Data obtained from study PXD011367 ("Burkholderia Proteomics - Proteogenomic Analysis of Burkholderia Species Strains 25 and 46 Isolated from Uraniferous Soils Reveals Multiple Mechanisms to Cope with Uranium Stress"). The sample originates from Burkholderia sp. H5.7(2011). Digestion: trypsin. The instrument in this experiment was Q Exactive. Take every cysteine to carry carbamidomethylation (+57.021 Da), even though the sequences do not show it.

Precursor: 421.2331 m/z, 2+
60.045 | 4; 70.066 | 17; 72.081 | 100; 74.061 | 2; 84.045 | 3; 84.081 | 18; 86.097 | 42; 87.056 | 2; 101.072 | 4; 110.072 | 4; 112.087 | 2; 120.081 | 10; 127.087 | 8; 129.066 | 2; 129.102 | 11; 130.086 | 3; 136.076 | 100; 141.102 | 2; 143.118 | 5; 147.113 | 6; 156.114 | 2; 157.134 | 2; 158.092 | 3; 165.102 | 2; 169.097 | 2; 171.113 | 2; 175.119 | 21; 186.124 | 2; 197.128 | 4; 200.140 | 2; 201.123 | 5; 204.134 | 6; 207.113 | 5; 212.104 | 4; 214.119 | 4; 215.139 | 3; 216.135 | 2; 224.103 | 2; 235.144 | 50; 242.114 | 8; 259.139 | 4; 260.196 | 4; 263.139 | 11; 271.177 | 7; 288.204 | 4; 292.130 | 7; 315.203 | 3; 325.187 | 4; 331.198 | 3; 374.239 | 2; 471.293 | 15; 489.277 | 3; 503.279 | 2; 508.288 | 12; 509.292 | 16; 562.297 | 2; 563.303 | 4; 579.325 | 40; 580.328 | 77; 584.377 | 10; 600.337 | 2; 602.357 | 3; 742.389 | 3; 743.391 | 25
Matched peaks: 175.119 y1, 288.204 y2, 508.288 y4, 579.325 y5, 742.389 y6, 263.139 b2, 158.092 y1-NH3, 271.177 y2-NH3, 562.297 y5-NH3, 235.144 a2, 101.072 internal AG-CO, 129.066 internal AG, 292.130 internal YAG, 72.081 imm V, 86.097 imm L/I, 112.087 imm R-NH3, 136.076 imm Y
Candidates, best first:
#1 VYAGYLR	very strong
Modifications: none
Elemental formula: C40H60N10O10
Calculated monoisotopic mass: 840.4494 Da
Share of listed intensity explained: 55%
Bond coverage: 5 of 6
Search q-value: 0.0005
Precursor neutral mass: 840.452 Da
Residues the ladder does not order: G4-Y5